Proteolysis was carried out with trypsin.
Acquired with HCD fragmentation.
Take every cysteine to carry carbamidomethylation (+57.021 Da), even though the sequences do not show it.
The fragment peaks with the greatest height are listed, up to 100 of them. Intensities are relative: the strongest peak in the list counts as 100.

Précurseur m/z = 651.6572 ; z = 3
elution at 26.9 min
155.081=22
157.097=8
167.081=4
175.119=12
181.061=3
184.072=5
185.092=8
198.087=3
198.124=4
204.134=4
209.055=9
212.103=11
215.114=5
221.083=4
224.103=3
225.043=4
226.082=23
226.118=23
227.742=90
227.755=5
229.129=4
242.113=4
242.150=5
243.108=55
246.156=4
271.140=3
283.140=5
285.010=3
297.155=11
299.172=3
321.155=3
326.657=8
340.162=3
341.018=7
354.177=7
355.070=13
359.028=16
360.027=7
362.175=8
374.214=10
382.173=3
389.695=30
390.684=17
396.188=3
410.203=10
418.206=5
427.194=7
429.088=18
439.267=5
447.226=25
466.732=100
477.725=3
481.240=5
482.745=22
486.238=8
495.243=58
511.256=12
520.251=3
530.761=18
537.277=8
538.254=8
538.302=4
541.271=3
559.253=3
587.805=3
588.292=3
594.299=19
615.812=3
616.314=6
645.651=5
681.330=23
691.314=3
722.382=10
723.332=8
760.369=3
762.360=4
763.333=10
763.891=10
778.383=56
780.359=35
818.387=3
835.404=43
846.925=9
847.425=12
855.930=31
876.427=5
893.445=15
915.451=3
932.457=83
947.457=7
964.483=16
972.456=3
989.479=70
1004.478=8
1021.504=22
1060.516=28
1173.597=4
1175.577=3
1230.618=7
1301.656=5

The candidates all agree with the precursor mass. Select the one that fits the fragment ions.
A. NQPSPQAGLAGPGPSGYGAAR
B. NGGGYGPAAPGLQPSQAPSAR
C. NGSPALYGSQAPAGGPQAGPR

Chosen: A (NQPSPQAGLAGPGPSGYGAAR).

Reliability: very strong
Explained peaks: y1 (175.119) | y2 (246.156) | y4 (374.214) | y5 (537.277) | y6 (594.299) | y7 (681.330) | y8 (778.383) | y8^2+ (389.695) | y9 (835.404) | y9^2+ (418.206) | y10 (932.457) | y10^2+ (466.732) | y11 (989.479) | y11^2+ (495.243) | y12 (1060.516) | y12^2+ (530.761) | y13 (1173.597) | y14 (1230.618) | y14^2+ (615.812) | y15 (1301.656) | y17^2+ (763.891) | y19^2+ (855.930) | b2 (243.108) | b3 (340.162) | b4 (427.194) | b8 (780.359) | b9 (893.445) | b10 (964.483) | b11 (1021.504) | b13 (1175.577) | y2-17 (229.129) | y5-17 (520.251) | y8-18 (760.369) | y11-17 (972.456) | y11-18^2+ (486.238) | y19-18^2+ (846.925) | b2-17 (226.082) | b8-17 (763.333) | b9-17 (876.427) | b10-17 (947.457) | b11-17 (1004.478) | a2 (215.114) | parent-18^3+ (645.651) | int GP (155.081) | int PS-28 (157.097) | int PS-18 (167.081) | int PS (185.092) | int QP-28 (198.124) | int GPG (212.103) | int GPS-18 (224.103) | int QP (226.118) | int GPS (242.113) | int AGL (242.150) | int AGPG (283.140) | int PQA (297.155) | int GLAG (299.172) | int PQAG (354.177) | int PGPSG (396.188) | int QPSP (410.203) | int PSPQA (481.240) | int PGPSGY (559.253) | y19-18^2+ M+1 (847.425)